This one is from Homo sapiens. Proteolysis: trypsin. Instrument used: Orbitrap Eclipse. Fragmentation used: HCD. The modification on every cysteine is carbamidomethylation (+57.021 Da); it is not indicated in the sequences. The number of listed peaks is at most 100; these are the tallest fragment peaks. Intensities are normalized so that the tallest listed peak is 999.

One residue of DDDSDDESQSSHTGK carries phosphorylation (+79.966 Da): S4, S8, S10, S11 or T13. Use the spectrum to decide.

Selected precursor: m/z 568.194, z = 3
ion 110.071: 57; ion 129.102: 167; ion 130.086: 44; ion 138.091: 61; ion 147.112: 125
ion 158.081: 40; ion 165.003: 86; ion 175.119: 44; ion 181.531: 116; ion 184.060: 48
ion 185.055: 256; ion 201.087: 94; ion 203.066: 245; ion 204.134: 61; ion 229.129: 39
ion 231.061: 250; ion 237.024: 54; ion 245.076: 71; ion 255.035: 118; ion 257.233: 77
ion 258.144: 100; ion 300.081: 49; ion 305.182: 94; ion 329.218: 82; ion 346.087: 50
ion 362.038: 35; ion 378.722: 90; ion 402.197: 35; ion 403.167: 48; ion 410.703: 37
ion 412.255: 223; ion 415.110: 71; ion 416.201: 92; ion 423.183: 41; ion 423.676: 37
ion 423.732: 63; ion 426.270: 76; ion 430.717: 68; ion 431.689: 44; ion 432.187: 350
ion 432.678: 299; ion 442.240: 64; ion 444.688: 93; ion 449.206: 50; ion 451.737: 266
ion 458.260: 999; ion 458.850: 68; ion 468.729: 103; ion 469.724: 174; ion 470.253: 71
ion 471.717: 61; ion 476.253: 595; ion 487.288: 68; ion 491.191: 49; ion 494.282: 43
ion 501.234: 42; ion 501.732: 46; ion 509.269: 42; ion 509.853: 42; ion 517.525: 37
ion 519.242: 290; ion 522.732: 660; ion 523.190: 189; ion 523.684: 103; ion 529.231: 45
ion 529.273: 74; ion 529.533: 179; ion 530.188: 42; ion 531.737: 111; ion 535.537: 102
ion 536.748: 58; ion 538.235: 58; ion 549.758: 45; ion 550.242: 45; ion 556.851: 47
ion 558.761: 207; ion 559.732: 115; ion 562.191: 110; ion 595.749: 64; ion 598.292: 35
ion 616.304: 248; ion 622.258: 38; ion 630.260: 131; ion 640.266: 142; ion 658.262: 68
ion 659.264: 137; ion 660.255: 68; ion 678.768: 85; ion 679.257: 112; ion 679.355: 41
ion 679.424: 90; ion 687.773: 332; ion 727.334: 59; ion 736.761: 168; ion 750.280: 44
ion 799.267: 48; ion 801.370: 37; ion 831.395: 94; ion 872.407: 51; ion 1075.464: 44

DDDS[Phospho]DDESQSSHTGK, modified at S4. Agreement with y8²⁺ at 416.201, y11²⁺ at 595.749 and y8 at 831.395 is found for S4 but not for S8. Judged by y8²⁺ at 416.201, y6 at 616.304 and y8 at 831.395, the fit is to S4 and not to S10. Localization to S4 is in line with y8²⁺ at 416.201, y6 at 616.304 and y8 at 831.395; localization to S11 is not.

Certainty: 99%
Fragment matches:
- immonium H, 110.071
- y1-H2O, 129.102
- y1-NH3, 130.086
- y1, 147.112
- a2, 203.066
- y2, 204.134
- b2, 231.061
- y3, 305.182
- b3, 346.087
- b4-H3PO4, 415.110
- y8²⁺, 416.201
- y4, 442.240
- y9-H2O²⁺, 471.717
- y10-H2O²⁺, 529.231
- y5, 529.273
- precursor-H3PO4³⁺, 535.537
- y10²⁺, 538.235
- precursor-H2O³⁺, 562.191
- y11²⁺, 595.749
- y6-H2O, 598.292
- y6, 616.304
- y12-H3PO4²⁺, 630.260
- y13-H3PO4²⁺, 687.773
- y7-NH3, 727.334
- y13²⁺, 736.761
- y8, 831.395
- y10, 1075.464